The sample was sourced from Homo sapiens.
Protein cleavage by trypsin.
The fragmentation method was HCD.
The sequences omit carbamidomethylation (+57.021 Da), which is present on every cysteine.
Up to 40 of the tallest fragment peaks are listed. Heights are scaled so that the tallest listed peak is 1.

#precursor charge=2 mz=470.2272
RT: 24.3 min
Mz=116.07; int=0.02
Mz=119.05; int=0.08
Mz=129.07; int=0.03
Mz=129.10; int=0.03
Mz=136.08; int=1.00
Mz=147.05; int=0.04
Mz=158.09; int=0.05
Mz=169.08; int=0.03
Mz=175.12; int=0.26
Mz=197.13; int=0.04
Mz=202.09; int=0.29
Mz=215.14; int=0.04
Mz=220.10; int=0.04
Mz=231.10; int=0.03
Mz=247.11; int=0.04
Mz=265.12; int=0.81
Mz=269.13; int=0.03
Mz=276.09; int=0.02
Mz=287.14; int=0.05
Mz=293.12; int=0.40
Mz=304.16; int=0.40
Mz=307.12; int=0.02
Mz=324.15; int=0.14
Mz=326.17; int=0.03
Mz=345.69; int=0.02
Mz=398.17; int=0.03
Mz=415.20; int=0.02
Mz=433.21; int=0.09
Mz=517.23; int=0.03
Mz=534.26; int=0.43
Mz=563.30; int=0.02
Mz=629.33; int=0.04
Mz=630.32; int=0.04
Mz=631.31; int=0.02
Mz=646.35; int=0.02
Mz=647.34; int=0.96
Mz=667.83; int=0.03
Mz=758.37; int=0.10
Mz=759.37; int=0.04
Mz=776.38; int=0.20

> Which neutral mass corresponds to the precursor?
That works out to 938.440 Da: (m/z − 1.00728) × 2.

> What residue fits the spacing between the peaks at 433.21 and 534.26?
Observed 101.05, residue mass 101.05, matched to threonine (T).

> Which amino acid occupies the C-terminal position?
Arginine, i.e. R.

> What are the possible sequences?
YEITEQ[+0.9840]R
Probability correct: 99%

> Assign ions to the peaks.
- 136.08: immonium Y
- 158.09: y1-NH3
- 175.12: y1
- 197.13: internal IT-H2O
- 215.14: internal IT
- 231.10: internal TE
- 265.12: a2
- 287.14: y2-NH3
- 293.12: b2
- 304.16: y2
- 415.20: y3-H2O
- 433.21: y3
- 517.23: y4-NH3
- 534.26: y4
- 629.33: y5-H2O
- 630.32: y5-NH3
- 647.34: y5
- 758.37: y6-H2O
- 776.38: y6

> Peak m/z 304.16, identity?
m/z 304.16 is y2: the last 2 residues (QR), charge 1+.

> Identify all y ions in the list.
y1, y2, y3, y4, y5 and y6.

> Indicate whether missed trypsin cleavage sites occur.
None present.

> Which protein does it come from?
Large ribosomal subunit protein eL6 (RPL6, Q02878), residues 240 to 246.